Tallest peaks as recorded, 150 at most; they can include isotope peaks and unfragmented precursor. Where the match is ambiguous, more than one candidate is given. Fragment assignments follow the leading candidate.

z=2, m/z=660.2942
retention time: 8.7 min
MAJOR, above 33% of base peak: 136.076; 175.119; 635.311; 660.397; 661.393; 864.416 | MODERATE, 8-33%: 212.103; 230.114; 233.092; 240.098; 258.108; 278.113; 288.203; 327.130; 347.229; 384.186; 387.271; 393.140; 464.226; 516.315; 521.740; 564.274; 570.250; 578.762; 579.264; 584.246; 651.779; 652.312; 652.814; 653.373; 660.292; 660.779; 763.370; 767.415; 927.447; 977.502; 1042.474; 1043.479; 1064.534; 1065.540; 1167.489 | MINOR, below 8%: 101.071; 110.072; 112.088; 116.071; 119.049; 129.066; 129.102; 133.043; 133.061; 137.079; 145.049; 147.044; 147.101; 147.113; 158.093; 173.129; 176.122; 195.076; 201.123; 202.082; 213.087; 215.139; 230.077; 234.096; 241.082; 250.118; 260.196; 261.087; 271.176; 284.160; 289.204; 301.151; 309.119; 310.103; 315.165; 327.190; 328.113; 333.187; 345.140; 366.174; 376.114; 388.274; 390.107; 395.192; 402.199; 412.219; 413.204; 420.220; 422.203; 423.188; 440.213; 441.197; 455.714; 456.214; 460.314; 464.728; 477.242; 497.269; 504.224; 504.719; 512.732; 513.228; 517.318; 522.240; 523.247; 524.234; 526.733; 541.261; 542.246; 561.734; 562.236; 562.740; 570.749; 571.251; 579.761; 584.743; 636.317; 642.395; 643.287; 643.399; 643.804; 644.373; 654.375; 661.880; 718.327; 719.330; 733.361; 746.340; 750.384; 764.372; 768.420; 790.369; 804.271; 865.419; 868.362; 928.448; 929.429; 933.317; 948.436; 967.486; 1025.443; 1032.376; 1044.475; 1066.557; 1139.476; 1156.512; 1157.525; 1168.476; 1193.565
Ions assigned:
m/z 175.12: y1 +R
m/z 288.20: y2 +L
m/z 387.27: y3 +V
m/z 516.32: y4 +E
m/z 653.37: y5 +H
m/z 327.19: y5^2+
m/z 767.42: y6 +N
m/z 927.45: y7 +C[Carbamidomethyl]
m/z 464.23: y7^2+
m/z 1042.47: y8 +D
m/z 521.74: y8^2+
m/z 1156.51: y9 +N
m/z 578.76: y9^2+
m/z 278.11: b2 +YN
m/z 393.14: b3 +D
m/z 804.27: b6 +C[Carbamidomethyl]NH
m/z 933.32: b7 +E
m/z 1032.38: b8 +V
m/z 158.09: y1-17
m/z 271.18: y2-17
m/z 750.38: y6-17
m/z 455.71: y7-17^2+
m/z 1025.44: y8-17
m/z 512.73: y8-18^2+
m/z 513.23: y8-17^2+
m/z 570.25: y9-17^2+
m/z 261.09: b2-17
m/z 376.11: b3-17
m/z 250.12: a2
m/z 651.78: prec-17^2+
m/z 660.29: prec^2+
m/z 202.08: internal ND-28
m/z 230.08: internal ND
m/z 366.17: internal HEV
m/z 390.11: internal NDC[Carbamidomethyl]
m/z 110.07: imm H
m/z 112.09: imm R-17
m/z 133.04: imm C(cam)
m/z 136.08: imm Y
m/z 137.08: imm Y M+1
m/z 176.12: y1 M+1
m/z 289.20: y2 M+1
m/z 388.27: y3 M+1
m/z 456.21: y7-17^2+ M+1
m/z 464.73: y7^2+ M+1
m/z 517.32: y4 M+1
m/z 522.24: y8^2+ M+1
m/z 570.75: y9-17^2+ M+1
m/z 571.25: y9-17^2+ M+2
m/z 579.26: y9^2+ M+1
m/z 579.76: y9^2+ M+2
m/z 654.38: y5 M+1
m/z 768.42: y6 M+1
m/z 928.45: y7 M+1
m/z 1043.48: y8 M+1
m/z 1044.48: y8 M+2
m/z 1157.53: y9 M+1
Sequences that fit: {"YNDC[Carbamidomethyl]NHEVLR": "99%"}
PTMs: carbamidomethylation on C4
Theoretical neutral mass: 1318.5724 Da
Precursor error: +1.1 ppm
Intensity explained: 44%
Backbone bonds with an ion: 9 of 9
Source protein: Uncharacterized protein (CHLRE_01g017650v5, A0A2K3E5X9)
Protein positions: 151-160
Measured neutral mass: 1318.574 Da
Residues the ladder does not order: none

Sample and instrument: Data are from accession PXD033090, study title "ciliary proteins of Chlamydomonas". The sample derives from Chlamydomonas reinhardtii. Recorded for this sample: strain: 21gr (CC-1690, mt+); genotype: wild type; material: cilia. Peptides were produced with trypsin as the protease. Instrument: Q Exactive HF (fragmentation by HCD).